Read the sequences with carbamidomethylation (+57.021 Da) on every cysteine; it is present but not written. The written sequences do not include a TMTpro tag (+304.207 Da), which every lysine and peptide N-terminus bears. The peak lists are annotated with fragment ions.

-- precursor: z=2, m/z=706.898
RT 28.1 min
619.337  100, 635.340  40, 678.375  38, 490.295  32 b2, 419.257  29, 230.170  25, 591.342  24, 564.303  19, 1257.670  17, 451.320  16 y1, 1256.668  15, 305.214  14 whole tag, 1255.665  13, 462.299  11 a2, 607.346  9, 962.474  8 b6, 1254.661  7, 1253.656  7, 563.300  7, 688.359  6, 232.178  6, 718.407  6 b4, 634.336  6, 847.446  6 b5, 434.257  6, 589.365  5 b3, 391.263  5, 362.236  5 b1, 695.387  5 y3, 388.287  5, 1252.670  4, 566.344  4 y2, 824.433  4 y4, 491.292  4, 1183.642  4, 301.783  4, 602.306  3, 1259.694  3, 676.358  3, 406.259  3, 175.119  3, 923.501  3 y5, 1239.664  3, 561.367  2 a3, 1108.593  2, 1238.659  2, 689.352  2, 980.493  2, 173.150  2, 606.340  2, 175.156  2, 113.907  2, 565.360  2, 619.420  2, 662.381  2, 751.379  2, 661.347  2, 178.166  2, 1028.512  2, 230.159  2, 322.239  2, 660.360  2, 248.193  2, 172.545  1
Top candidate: GQVEEDK
Assignment confidence: confident
Mods: only the fixed ones
Bond coverage: 6 of 6

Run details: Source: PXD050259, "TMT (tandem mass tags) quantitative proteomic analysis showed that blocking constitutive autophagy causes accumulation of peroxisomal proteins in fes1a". Organism of origin: Arabidopsis thaliana. The study asks how autophagy contributes to acquired thermotolerance in Arabidopsis lacking the HSP70 co-chaperone FES1a. atg7 and atg7 fes1a seedlings were heat-acclimated, exposed to lethal heat stress and allowed to recover for 24 h, with unstressed seedlings as controls, in three biological replicates. Proteomes were compared by TMT quantitative proteomics. Conditions of this sample: material: seedlings; medium: MS solid medium. Enzymatic digestion was performed using trypsin. The fragmentation method was HCD, and the measurements were made on Q Exactive HF.